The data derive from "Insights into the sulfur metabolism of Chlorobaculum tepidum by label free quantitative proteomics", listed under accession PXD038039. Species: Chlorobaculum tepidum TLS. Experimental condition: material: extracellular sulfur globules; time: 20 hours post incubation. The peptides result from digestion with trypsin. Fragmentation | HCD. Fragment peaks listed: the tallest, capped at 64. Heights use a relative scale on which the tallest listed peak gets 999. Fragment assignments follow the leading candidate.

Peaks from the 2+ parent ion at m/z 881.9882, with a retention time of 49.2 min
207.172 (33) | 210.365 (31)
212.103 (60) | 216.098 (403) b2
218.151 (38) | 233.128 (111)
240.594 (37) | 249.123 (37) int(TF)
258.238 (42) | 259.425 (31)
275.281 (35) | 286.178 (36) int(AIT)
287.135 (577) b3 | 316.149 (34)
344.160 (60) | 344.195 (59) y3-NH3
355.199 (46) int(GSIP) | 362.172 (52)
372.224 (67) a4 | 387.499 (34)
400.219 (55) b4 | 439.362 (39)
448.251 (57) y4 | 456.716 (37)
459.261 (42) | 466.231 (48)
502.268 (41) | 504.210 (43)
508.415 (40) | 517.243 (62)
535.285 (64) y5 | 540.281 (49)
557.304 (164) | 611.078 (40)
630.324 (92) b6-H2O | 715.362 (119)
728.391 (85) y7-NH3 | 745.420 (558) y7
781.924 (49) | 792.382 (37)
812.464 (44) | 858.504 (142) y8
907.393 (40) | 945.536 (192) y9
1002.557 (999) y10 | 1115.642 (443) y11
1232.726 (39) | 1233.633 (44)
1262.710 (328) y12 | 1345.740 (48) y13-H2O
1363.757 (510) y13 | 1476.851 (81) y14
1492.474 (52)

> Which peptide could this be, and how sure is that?
TNAITFLGSIPISSSVR
Probability: 0.99
Not ruled out: none close

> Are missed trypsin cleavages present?
No missed sites.

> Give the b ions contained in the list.
b2, b3 and b4.

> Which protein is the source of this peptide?
Iron-sulfur cluster carrier protein (CT1785, Q8KBK2), residues 316 to 332.